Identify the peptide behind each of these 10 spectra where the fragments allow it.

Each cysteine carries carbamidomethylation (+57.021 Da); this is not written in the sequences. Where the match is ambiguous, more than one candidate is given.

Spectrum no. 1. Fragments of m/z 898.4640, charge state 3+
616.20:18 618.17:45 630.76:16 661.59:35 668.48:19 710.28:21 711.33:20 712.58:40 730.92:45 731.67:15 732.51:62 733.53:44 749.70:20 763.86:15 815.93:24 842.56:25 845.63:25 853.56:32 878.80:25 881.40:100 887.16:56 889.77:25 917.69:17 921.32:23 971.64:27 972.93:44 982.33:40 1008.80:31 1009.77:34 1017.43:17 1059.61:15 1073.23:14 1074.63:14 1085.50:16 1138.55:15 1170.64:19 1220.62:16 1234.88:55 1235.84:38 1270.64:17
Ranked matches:
1. K[Label:13C(6)15N(2)]QFIGEFISSLNSPEYIANQYTK[Label:13C(6)15N(2)] | probable
PTMs: a heavy SILAC label on K1 and a heavy SILAC label on K23; Protein match: Peptidase M16 family protein (NWMN_1188, A0A0H3K8A8); Measured neutral mass: 2692.370 Da; Residues whose order the peaks leave open: K1-I4, G5-I8, S9-S13, P14-E15, N19-Q20, Y21-K23
Identified fragments: 732.51 = y6; 845.63 = y7; 1008.80 = y8; 1234.88 = y10; 618.17 = y10++; 1085.50 = y19++; 971.64 = b8; 1017.43 = b18++; 1138.55 = b20++; 661.59 = y5 or y11++; 1235.84 = y10 isotope

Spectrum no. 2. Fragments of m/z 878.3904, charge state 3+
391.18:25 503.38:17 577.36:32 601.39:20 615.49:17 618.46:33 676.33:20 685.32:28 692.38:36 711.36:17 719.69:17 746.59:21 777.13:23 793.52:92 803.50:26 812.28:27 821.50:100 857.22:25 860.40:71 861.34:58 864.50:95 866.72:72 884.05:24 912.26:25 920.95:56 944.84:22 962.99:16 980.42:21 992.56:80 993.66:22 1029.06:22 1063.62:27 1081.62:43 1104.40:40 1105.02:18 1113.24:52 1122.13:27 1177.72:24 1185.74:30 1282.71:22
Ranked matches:
1. NATSKDESFTSNSSNAQATDSVSER | confident
PTMs: none; Measured neutral mass: 2632.149 Da; Residues whose order the peaks leave open: N1-E7, S8-F9, S11-N12, S21-V22, S23-R25
Identified fragments: 391.18 = y3; 577.36 = y5; 692.38 = y6; 793.52 = y7; 864.50 = y8; 992.56 = y9; 1063.62 = y10; 1177.72 = y11; 944.84 = y18++; 980.42 = b9; 1081.62 = b10; 1282.71 = b12; 685.32 = b13++; 821.50 = b16++; 920.95 = b18++; 1029.06 = b20++; 1113.24 = b22-H2O++; 676.33 = y13++ or b13-H2O++; 777.13 = y15++ or b15-H2O++; 993.66 = y9 isotope

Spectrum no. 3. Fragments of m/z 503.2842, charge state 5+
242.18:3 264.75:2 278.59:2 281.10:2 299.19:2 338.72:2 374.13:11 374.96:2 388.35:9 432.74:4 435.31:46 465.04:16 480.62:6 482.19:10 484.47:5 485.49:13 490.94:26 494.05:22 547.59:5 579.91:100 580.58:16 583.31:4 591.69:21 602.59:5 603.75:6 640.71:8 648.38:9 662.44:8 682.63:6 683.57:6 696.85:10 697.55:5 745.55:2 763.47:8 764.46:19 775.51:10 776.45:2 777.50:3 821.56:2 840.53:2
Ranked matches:
1. LGHAIVALPGGCAIGSR[Label:13C(6)15N(4)]PIEQHIK[Label:13C(6)15N(2)] | unlikely
Measured neutral mass: 2511.385 Da
Identified fragments: 648.38 = y11++; 494.05 = b11++; 579.91 = y16+++ or b18+++; 662.44 = y5 or b7; 775.51 = y6 or b8

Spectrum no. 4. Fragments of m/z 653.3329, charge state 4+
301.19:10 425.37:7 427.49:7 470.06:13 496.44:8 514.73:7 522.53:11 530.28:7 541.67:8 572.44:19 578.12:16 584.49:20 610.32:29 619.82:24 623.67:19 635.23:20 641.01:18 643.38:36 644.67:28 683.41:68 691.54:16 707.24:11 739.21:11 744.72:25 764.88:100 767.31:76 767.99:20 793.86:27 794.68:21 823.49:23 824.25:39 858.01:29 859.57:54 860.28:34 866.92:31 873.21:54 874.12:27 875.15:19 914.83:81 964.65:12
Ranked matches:
1. YQNK[Label:13C(6)15N(2)]R[Label:13C(6)15N(4)]PDYINAFWNVVNWEK[Label:13C(6)15N(2)] | probable
PTMs: a heavy SILAC label on K4, a heavy SILAC label on R5 and a heavy SILAC label on K20; Protein match: superoxide dismutase (sodA_2, A0A9P2YVB5); Measured neutral mass: 2609.302 Da; Residues whose order the peaks leave open: Y1-A11, W18-K20
Identified fragments: 470.06 = y3; 584.49 = y4; 683.41 = y5; 541.67 = y8++; 691.54 = b11++; 858.01 = b13++; 572.44 = b13+++; 914.83 = b14++; 964.65 = b15++; 643.38 = b15+++; 764.88 = b12++ or y12++

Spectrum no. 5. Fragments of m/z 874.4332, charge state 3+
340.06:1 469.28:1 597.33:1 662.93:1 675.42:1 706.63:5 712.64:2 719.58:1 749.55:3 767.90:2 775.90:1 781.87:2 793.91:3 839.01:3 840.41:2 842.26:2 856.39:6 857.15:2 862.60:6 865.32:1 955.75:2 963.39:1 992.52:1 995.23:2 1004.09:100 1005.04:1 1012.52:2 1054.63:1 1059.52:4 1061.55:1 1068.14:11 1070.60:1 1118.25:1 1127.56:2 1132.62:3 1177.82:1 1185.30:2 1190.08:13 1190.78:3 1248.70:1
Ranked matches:
1. EIDEQPETELLSEYHSFK[Label:13C(6)15N(2)]PVGR[Label:13C(6)15N(4)] | probable
PTMs: a heavy SILAC label on K18 and a heavy SILAC label on R22; Protein match: DNA-directed RNA polymerase subunit omega (rpoZ, P66725); Measured neutral mass: 2620.278 Da; Residues whose order the peaks leave open: E1-I2, D3-E4, P6-T8, E9-Y14, H15-V20, G21-R22
Identified fragments: 840.41 = y14++; 1004.09 = y17++; 1068.14 = y18++; 1190.08 = y20++; 793.91 = y20+++; 839.01 = b14++; 1190.78 = b20++

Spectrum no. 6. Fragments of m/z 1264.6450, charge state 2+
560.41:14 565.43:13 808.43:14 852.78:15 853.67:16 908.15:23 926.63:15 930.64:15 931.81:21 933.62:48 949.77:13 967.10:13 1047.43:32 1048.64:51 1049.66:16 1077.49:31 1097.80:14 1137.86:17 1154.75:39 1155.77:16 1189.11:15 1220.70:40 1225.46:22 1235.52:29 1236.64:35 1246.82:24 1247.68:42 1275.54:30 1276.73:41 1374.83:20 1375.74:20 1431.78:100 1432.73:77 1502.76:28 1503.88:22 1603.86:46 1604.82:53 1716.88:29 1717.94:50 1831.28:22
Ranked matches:
1. VSNGDLIIITAGVPTGETGTTNMMK[Label:13C(6)15N(2)] | probable
PTMs: a heavy SILAC label on K25; Protein match: Pyruvate kinase (pyk, Q99TG5); Measured neutral mass: 2527.275 Da; Residues whose order the peaks leave open: V1-I8, P14-T15, G16-K25
Identified fragments: 1077.49 = y10; 1275.54 = y12; 1374.83 = y13; 1431.78 = y14; 1502.76 = y15; 1603.86 = y16; 1716.88 = y17; 1097.80 = b11; 1154.75 = b12; 1155.77 = b12 isotope; 1375.74 = y13 isotope; 1432.73 = y14 isotope; 1503.88 = y15 isotope; 1604.82 = y16 isotope

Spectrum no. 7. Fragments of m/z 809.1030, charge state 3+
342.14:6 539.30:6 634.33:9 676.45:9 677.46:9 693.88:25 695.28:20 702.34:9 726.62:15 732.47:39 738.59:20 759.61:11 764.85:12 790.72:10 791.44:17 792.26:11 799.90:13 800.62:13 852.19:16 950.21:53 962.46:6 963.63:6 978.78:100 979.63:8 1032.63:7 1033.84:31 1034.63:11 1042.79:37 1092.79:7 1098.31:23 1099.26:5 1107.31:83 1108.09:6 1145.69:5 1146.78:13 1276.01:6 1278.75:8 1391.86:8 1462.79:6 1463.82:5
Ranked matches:
1. VIEQGPVTQVFENPQHTVTK[Label:13C(6)15N(2)]R[Label:13C(6)15N(4)] | probable
PTMs: a heavy SILAC label on K20 and a heavy SILAC label on R21; Protein match: ABC transporter ATP-binding protein (NWMN_0780, A0A0H3K7P8); Measured neutral mass: 2424.287 Da; Residues whose order the peaks leave open: V1-I2, P6-V7, T8-Q15, H16-R21
Identified fragments: 759.61 = y6; 852.19 = y14++; 950.21 = y16++; 978.78 = y17++; 1042.79 = y18++; 1107.31 = y19++; 738.59 = y19+++; 342.14 = b3; 695.28 = a7 or y18+++

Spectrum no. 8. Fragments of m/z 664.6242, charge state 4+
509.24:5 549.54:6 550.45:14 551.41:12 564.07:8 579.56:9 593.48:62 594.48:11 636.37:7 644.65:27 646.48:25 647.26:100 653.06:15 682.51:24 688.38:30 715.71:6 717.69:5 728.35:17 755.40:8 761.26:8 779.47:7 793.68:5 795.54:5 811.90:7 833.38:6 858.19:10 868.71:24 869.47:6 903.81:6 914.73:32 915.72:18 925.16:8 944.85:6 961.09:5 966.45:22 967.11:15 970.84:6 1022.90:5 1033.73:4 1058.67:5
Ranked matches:
1. CDVIAEGIVEAVK[Label:13C(6)15N(2)]EVDLTLPLVVR[Label:13C(6)15N(4)] | possible
Measured neutral mass: 2654.468 Da
Identified fragments: 593.48 = y5; 688.38 = b6; 868.71 = b16++; 925.16 = b17++; 594.48 = y5 isotope

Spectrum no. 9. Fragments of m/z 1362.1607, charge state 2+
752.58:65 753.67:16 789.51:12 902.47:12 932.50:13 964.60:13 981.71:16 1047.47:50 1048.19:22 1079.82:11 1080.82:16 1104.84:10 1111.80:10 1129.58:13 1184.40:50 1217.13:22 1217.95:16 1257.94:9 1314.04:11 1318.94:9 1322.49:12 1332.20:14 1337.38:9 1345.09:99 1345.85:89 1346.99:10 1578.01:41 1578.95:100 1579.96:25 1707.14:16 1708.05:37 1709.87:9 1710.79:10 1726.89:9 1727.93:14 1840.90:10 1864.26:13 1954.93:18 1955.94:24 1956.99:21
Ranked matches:
1. QNDSADTEGVEPTYHVLDLQNVLR[Label:13C(6)15N(4)] | probable
PTMs: a heavy SILAC label on R24; Protein match: Aspartyl/glutamyl-tRNA(Asn/Gln) amidotransferase subunit C (gatC, A6QIC9); Measured neutral mass: 2722.307 Da; Residues whose order the peaks leave open: Q1-A5, T7-E8, G9-V10, P12-H15, V16-D18, L19-R24
Identified fragments: 752.58 = y6; 1079.82 = y9; 1578.01 = y13; 789.51 = y13++; 1707.14 = y14; 932.50 = y16++; 1047.47 = y18++; 1104.84 = y19++; 1129.58 = b11-NH3; 1726.89 = b16-NH3; 1954.93 = b18-NH3; 753.67 = y6 isotope; 1955.94 = b18-NH3 isotope

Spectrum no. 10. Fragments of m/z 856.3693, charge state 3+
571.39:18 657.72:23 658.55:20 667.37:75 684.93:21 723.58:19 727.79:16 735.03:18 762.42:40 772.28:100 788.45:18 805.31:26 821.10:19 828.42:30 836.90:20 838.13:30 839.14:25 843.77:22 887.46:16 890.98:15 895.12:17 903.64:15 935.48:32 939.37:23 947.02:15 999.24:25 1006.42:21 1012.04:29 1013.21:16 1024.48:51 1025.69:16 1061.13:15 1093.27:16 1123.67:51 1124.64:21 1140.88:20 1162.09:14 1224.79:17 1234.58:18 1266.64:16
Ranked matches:
1. DYGESELTEPLPDSASNPDSDYR[Label:13C(6)15N(4)] | probable
PTMs: a heavy SILAC label on R23; Protein match: Uncharacterized hydrolase SAV2581 (SAV2581, Q99R57); Measured neutral mass: 2566.086 Da; Residues whose order the peaks leave open: D1-L7, P10-L11, P12-N17, P18-R23
Identified fragments: 762.42 = y6; 667.37 = y12++; 772.28 = y14++; 836.90 = y15++; 887.46 = y16++; 1024.48 = b9; 1234.58 = b11; 903.64 = b17++; 1006.42 = b9-H2O

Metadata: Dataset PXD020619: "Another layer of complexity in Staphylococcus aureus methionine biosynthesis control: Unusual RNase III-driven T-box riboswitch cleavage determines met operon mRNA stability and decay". Organism(s): Staphylococcus aureus subsp. aureus str. Newman. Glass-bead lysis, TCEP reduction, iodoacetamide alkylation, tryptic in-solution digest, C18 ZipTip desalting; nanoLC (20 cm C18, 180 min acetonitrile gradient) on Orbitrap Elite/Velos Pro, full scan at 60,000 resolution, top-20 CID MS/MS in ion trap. Protease used: trypsin. Fragment tolerance: 0.5 m/z.